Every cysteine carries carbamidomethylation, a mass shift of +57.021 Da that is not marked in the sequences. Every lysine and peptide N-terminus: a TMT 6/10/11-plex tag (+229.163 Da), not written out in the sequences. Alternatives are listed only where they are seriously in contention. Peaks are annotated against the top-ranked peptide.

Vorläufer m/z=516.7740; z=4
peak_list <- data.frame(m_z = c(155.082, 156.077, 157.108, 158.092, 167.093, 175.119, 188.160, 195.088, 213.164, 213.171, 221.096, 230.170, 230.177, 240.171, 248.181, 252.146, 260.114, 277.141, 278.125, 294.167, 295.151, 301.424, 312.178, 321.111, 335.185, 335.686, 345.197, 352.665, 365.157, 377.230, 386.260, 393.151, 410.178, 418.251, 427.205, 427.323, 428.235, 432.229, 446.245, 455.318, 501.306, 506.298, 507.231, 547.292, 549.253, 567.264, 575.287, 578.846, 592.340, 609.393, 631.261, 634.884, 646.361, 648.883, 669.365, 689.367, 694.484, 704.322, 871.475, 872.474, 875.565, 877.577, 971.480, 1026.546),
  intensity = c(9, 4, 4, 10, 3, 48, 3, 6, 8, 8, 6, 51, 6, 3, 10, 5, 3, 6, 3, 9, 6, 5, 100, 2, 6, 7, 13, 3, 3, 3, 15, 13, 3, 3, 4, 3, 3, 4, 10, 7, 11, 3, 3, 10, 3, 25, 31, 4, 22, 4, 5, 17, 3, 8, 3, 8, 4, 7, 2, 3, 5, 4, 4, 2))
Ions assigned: 175.119 = y1 +R, 312.178 = y2 +H, 427.205 = y3 +D, 631.261 = y5 +GM(ox), 345.197 = b1 +D, 446.245 = b2 +T, 575.287 = b3 +E, 592.340 = b7++, 648.883 = b8++ +L, 157.108 = y1-H2O, 158.092 = y1-NH3, 294.167 = y2-H2O, 295.151 = y2-NH3, 410.178 = y3-NH3, 567.264 = y5-CH4SO, 704.322 = y6-CH4SO, 971.480 = y9-CH4SO, 428.235 = b2-H2O, 506.298 = b5-H2O++, 418.251 = a2, 547.292 = a3, 155.082 = internal-PG, 167.093 = internal-HG-CO, 195.088 = internal-HG, 427.323 = internal-PK-CO, 455.318 = internal-PK, 609.393 = internal-PKPG, 230.170 = whole tag
ID: DTEPKPGLHGM(ox)DHR
Confidence: confident
Also possible: -
Modifications: oxidation on M11
Monoisotopic mass: 2063.0624 Da
Precursor mass error: +2.2 ppm
Intensity explained: 68%
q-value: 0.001
Species: Mus musculus
Order not fixed by the main ion series: P4-G7, G10-M11

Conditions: The sample is from Mus musculus. Hippocampus extracted with RIPA; insoluble pellet in 8 M urea/2% SDS, in-gel digestion, TMT labeling, basic pH RP-HPLC into 80 fractions, 2.5 h C18 nanoLC gradient, Q Exactive HF data-dependent MS/MS. Conditions of this sample: run type: fraction series; material: hippocampus; time: 12 months of age; extract: RIPA-insoluble fraction (8 M urea, 2% SDS); tmt mix: wild type and N40K transgenic; fraction: 30. enzyme=trypsin. Fragmentation by HCD; spectra measured on Q Exactive HF.